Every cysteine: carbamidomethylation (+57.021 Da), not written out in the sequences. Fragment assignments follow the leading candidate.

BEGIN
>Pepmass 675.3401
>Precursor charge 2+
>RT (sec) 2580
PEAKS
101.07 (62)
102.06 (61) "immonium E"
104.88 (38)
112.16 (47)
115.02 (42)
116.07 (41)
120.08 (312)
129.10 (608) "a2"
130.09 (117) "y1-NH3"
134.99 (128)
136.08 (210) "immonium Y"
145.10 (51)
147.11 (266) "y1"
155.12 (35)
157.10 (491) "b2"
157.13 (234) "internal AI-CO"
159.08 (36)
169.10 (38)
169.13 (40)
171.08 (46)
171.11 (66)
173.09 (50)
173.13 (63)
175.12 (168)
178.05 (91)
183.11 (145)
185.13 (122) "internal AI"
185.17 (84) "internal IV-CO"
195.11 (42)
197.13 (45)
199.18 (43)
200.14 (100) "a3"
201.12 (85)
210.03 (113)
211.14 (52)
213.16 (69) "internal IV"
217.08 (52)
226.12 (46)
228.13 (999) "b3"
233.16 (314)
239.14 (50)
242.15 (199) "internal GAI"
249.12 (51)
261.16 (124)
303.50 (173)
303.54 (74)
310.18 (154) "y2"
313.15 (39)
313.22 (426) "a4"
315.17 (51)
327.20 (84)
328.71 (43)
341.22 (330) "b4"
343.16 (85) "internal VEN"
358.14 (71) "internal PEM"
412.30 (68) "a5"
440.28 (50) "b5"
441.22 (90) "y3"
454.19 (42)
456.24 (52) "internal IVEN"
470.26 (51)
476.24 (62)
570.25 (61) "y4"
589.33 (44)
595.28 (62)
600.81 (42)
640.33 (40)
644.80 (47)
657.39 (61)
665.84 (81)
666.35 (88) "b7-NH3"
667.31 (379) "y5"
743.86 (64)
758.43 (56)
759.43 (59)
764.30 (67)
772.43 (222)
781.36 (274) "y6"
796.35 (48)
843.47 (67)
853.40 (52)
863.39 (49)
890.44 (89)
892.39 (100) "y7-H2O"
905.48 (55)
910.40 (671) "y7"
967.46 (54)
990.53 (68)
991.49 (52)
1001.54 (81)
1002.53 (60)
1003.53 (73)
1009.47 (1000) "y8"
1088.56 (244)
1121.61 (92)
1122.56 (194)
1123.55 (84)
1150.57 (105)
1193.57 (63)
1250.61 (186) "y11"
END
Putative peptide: VGAIVENPEMYK [0.99]
Mods: none
Elemental formula: C60H96N14O19S
Monoisotopic mass: 1348.6697 Da
Share of listed intensity explained: 58%
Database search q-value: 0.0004
Neutral mass: 1348.666 Da
Order taken from the database: none

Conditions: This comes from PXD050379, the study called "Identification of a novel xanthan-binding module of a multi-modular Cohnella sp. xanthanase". The sample comes from Cohnella sp. Recorded for this sample: strain: 56 VKM B-36720; genome: JAZDQE000000000; material: culture supernatant (secretome); extract: in-gel tryptic digest. Protease used: trypsin. The instrument was Q Exactive HF, and the fragmentation method was HCD.